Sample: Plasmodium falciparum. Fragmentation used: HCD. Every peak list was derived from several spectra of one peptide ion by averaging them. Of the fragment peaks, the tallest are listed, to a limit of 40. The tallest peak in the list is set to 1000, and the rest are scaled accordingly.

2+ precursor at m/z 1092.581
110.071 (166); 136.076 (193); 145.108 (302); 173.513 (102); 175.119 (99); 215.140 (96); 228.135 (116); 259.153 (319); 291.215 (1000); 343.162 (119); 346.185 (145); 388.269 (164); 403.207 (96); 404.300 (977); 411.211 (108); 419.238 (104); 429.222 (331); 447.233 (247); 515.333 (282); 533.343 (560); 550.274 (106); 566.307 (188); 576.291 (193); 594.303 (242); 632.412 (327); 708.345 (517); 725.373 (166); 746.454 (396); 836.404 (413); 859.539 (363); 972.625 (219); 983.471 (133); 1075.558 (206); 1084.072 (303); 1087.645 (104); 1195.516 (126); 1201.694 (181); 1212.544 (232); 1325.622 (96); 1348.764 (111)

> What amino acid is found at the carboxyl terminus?
Lysine (K)

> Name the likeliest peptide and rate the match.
{"(+144.10)-NSTFNQFNDILNVELK(+144.10)": "99%"}

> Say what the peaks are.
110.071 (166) ?; 136.076 (193) ?; 145.108 (302) whole tag; 173.513 (102) ?; 175.119 (99) ?; 215.140 (96) ?; 228.135 (116) int LN; 259.153 (319) b(1); 291.215 (1000) y(1); 343.162 (119) int NDI; 346.185 (145) b(2); 388.269 (164) ?; 403.207 (96) ?; 404.300 (977) y(2); 411.211 (108) ?; 419.238 (104) a(3); 429.222 (331) b(3)-H2O; 447.233 (247) b(3); 515.333 (282) y(3)-H2O; 533.343 (560) y(3); 550.274 (106) ?; 566.307 (188) a(4); 576.291 (193) b(4)-H2O; 594.303 (242) b(4); 632.412 (327) y(4); 708.345 (517) b(5); 725.373 (166) ?; 746.454 (396) y(5); 836.404 (413) b(6); 859.539 (363) y(6); 972.625 (219) y(7); 983.471 (133) b(7); 1075.558 (206) ?; 1084.072 (303) precursor-NH3(2+); 1087.645 (104) y(8); 1195.516 (126) b(9)-NH3; 1201.694 (181) y(9); 1212.544 (232) b(9); 1325.622 (96) b(10); 1348.764 (111) y(10)

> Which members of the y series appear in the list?
y1, y2, y3, y4, y5, y6, y7, y8, y9 and y10.

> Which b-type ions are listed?
b1, b2, b3, b4, b5, b6, b7, b9 and b10.

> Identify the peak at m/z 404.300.
Peak at m/z 404.300, assigned y(2): the last 2 residues (LK), charge 1+.